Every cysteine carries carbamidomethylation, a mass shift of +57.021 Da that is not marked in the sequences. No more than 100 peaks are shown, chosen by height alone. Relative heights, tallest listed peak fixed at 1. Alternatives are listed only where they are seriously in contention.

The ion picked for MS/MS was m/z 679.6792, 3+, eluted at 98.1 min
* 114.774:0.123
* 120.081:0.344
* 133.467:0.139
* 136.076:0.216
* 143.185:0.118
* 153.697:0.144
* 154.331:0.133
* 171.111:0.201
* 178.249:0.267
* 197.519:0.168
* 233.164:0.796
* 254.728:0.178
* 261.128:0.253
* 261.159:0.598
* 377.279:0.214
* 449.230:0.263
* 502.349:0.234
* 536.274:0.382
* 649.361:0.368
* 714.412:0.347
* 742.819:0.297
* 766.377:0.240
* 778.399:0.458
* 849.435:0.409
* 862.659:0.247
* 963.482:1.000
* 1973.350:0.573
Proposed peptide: IFVGLTDEAQNAEIM(ox)IEK
Estimated probability: 0.90
PTMs: oxidation on M15
Mass error: +1.1 ppm
Intensity explained: 55%
Bonds covered: 6 of 17
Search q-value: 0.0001
From protein: DNA-directed RNA polymerase subunit alpha (rpoA, P66705)
Position in protein: 223-240
Taxon: Staphylococcus aureus
Peak labels: imm. F at 120.081; internal GL at 171.111; a2 at 233.164; internal IM(ox) at 261.128; b2 at 261.159; y4 at 536.274; y5 at 649.361; y6 at 778.399; y7 at 849.435; y8 at 963.482

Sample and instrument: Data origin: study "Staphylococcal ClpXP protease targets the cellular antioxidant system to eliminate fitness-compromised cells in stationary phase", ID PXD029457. The sample material stems from Staphylococcus aureus. The digestion used trypsin. Mass spectrometer used: Orbitrap Fusion Lumos.